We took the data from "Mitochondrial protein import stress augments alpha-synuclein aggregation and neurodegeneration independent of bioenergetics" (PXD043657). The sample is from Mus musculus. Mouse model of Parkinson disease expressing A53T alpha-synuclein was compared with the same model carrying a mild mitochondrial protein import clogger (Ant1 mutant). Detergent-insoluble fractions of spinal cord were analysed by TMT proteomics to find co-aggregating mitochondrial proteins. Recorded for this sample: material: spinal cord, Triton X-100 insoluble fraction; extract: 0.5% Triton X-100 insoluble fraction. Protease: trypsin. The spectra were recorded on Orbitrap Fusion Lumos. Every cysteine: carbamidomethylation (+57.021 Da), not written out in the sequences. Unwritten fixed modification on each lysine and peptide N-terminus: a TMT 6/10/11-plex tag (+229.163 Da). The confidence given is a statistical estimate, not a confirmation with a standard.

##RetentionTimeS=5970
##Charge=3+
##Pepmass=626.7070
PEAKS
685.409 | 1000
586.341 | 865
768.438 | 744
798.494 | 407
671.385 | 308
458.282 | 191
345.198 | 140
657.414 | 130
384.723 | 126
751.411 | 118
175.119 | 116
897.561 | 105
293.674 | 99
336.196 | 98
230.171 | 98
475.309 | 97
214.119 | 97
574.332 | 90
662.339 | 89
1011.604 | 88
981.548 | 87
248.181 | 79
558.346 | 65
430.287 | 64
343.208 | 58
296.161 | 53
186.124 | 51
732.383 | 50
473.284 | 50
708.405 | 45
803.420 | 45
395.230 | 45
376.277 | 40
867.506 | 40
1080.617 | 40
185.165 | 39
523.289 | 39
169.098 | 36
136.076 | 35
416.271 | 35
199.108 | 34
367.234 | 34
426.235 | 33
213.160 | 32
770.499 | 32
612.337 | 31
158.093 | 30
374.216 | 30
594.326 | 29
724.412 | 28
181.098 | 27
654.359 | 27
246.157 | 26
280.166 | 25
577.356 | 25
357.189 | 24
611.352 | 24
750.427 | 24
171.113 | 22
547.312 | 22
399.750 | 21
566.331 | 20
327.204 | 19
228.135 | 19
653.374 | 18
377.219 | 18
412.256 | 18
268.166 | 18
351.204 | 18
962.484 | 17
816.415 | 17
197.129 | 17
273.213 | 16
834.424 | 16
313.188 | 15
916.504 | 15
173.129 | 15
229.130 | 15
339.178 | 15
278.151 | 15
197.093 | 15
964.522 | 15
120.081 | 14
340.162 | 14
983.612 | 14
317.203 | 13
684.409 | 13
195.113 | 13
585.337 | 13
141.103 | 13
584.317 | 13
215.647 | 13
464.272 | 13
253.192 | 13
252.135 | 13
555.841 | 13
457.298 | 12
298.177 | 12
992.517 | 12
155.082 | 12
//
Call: DIQVIVNVPPTVQAR, confident
Modifications: only the fixed ones
Chemical formula: C81[13C]4H145N22[15N]O24
Theoretical neutral mass: 1877.0937 Da
Mass error: +2.9 ppm
Taxon: Mus musculus
Neutral mass: 1877.099 Da
Residues the ladder does not order: none
Identified fragments: y1-NH3 (158.093), int. PT-CO (171.113), y1 (175.119), int. PT-H2O (181.098), int. VI-CO (185.165), int. VN-CO (186.124), int. PP (195.113), int. VP (197.129), int. PT (199.108), int. VI (213.160), int. VN (214.119), int. QV (228.135), y2-NH3 (229.130), cleaved tag (230.171), y2 (246.157), int. PPT-H2O (278.151), int. PTV-H2O (280.166), int. PPT (296.161), int. PTV (298.177), int. VNV (313.188), a1 (317.203), int. IVN (327.204), y6++ (336.196), b1 (345.198), y3-NH3 (357.189), y3 (374.216), y7++ (384.723), int. VPPT (395.230), int. PTVQ (426.235), a2 (430.287), b2 (458.282), y4 (473.284), int. PPTVQ (523.289), a3 (558.346), y5 (574.332), b3 (586.341), int. PPTVQA (594.326), y6-H2O (653.374), y6-NH3 (654.359), a4 (657.414), y6 (671.385), b4 (685.409), y7-H2O (750.427), y7-NH3 (751.411), y7 (768.438), a5 (770.499), b5 (798.494), y8 (867.506), b6 (897.561), y9-NH3 (964.522), y9 (981.548), a7 (983.612), b7 (1011.604), y10 (1080.617)